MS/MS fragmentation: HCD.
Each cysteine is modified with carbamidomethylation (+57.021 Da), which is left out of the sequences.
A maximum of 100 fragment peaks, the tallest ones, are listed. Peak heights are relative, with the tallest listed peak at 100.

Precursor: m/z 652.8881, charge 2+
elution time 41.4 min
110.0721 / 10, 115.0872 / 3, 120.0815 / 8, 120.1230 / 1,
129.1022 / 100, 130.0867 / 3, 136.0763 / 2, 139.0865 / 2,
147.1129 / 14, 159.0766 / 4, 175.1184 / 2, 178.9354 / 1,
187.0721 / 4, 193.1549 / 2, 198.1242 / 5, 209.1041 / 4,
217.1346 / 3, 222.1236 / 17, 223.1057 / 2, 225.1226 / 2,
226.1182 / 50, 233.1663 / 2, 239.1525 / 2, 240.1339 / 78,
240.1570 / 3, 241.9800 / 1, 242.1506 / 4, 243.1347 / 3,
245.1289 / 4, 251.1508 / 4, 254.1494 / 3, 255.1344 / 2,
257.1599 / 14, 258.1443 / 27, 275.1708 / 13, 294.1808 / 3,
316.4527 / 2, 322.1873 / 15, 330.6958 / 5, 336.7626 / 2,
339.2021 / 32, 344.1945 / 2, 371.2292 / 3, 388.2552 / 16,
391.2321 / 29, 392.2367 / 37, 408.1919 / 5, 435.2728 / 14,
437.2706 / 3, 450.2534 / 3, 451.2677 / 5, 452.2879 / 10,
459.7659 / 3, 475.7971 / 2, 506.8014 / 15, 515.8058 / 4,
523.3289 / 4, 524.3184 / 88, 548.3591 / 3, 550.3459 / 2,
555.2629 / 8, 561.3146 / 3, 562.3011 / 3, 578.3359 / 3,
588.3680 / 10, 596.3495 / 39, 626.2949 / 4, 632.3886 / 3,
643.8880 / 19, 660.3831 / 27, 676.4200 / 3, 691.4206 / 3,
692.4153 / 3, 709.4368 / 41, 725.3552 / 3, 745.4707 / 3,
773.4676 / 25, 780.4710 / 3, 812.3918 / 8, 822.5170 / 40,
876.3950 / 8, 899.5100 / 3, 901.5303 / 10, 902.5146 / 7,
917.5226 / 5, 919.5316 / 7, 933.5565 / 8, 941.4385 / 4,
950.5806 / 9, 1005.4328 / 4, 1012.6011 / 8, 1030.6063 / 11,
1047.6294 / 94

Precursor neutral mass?
1303.762 Da = 2 × (m/z − 1.00728).

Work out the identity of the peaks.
{"y1": 147.11, "y2": 275.17, "y3": 388.26, "y7": 822.52, "y8": 950.58, "y8++": 475.80, "y9": 1047.63, "y9++": 524.32, "y10++": 588.37, "b2": 258.14, "b5": 596.35, "b6": 709.44, "b7": 780.47, "b8": 917.52, "b9": 1030.61, "b9++": 515.81, "y1-H2O": 129.10, "y1-NH3": 130.09, "y2-H2O": 257.16, "y3-NH3": 371.23, "y6-NH3": 692.42, "y8-NH3": 933.56, "b2-H2O": 240.13, "b5-H2O": 578.34, "b6-H2O": 691.42, "b8-H2O": 899.51, "b8-H2O++": 450.25, "b9-H2O": 1012.60, "b9-H2O++": 506.80, "precursor-H2O++": 643.89, "internal PQ-CO": 198.12, "internal AH": 209.10, "internal PQ": 226.12, "internal QI": 242.15, "internal HI": 251.15, "internal IAH": 322.19, "internal PQI": 339.20, "internal IIAH": 435.27, "internal PQII": 452.29, "internal PQIIAH": 660.38, "immonium H": 110.07}

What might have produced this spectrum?
EKPQIIAHIQK - firm

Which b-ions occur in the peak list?
b2, b5, b6, b7, b8 and b9.